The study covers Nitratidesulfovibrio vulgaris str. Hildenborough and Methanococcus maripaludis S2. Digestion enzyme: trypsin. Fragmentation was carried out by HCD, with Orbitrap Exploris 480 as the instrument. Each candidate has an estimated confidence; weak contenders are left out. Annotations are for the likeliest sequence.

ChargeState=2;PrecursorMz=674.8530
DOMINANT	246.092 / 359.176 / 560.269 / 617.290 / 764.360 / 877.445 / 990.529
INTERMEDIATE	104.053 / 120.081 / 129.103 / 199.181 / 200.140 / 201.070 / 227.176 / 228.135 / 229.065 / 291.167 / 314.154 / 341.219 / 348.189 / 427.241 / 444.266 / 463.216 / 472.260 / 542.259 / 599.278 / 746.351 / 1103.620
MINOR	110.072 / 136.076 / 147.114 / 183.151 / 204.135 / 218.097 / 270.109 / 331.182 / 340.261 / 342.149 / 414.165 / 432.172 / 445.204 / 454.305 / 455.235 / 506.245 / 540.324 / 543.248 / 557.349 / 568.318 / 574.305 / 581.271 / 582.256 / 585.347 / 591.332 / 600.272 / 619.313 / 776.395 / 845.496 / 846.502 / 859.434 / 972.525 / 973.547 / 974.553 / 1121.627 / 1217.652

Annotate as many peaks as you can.
147.114	y1
204.135	y2
291.167	y3
348.189	y4
463.216	y5
560.269	y6
617.290	y7
764.360	y8
877.445	y9
990.529	y10
1103.620	y11
1217.652	y12
246.092	b2
359.176	b3
472.260	b4
585.347	b5
129.103	y1-H2O
445.204	y5-H2O
542.259	y6-H2O
543.248	y6-NH3
599.278	y7-H2O
746.351	y8-H2O
859.434	y9-H2O
972.525	y10-H2O
229.065	b2-NH3
342.149	b3-NH3
455.235	b4-NH3
568.318	b5-NH3
218.097	a2
331.182	a3
444.266	a4
557.349	a5
199.181	int. IL-CO
200.140	int. NI-CO
227.176	int. IL
228.135	int. NI
270.109	int. GPN[+0.9840]
340.261	int. ILI
341.219	int. NIL
414.165	int. PN[+0.9840]GSG
454.305	int. NILI
104.053	imm M
120.081	imm F

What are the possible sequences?
MNILIFGPN[+0.9840]GSGK
Certainty: 0.99

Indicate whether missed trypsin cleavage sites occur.
No missed sites.

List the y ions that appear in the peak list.
y1, y2, y3, y4, y5, y6, y7, y8, y9, y10, y11 and y12.

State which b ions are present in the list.
b2, b3, b4 and b5.